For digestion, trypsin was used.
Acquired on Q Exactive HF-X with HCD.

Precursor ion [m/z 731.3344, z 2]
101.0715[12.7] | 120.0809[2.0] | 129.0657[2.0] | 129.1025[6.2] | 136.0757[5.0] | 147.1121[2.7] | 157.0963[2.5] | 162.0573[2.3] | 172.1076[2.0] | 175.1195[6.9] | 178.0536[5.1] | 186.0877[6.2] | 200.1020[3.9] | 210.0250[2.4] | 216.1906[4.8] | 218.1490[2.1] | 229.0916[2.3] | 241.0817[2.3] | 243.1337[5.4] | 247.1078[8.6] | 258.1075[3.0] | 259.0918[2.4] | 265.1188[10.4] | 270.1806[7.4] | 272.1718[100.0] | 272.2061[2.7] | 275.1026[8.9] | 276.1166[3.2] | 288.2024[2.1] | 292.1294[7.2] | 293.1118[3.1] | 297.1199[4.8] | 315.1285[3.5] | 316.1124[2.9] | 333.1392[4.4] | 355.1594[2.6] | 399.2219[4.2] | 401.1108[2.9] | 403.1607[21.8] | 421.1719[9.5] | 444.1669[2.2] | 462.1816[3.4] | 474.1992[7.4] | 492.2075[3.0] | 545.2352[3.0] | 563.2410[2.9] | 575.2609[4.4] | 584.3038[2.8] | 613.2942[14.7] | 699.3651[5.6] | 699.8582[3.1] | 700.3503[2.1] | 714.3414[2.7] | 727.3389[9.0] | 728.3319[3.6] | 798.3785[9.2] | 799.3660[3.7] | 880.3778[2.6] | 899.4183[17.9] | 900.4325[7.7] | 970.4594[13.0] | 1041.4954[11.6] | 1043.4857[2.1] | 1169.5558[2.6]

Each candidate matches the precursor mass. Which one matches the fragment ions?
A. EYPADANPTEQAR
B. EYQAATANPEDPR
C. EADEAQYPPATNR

B fits best. b and y ion matches: 3 for A, 13 for B and 2 for C.

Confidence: 99%
Fragment matches:
101.0715 → imm. Q
136.0757 → imm. Y
172.1076 → internal QA-CO
175.1195 → y1+
186.0877 → internal AN
200.1020 → internal QA
265.1188 → a2+
272.1718 → y2+
275.1026 → b2-H2O+
292.1294 → internal YQ
293.1118 → b2+
403.1607 → b3-H2O+
421.1719 → b3+
474.1992 → b4-H2O+
492.2075 → b4+
545.2352 → b5-H2O+
563.2410 → b5+
613.2942 → y5+
727.3389 → y6+
798.3785 → y7+
899.4183 → y8+
970.4594 → y9+
1041.4954 → y10+
1169.5558 → y11+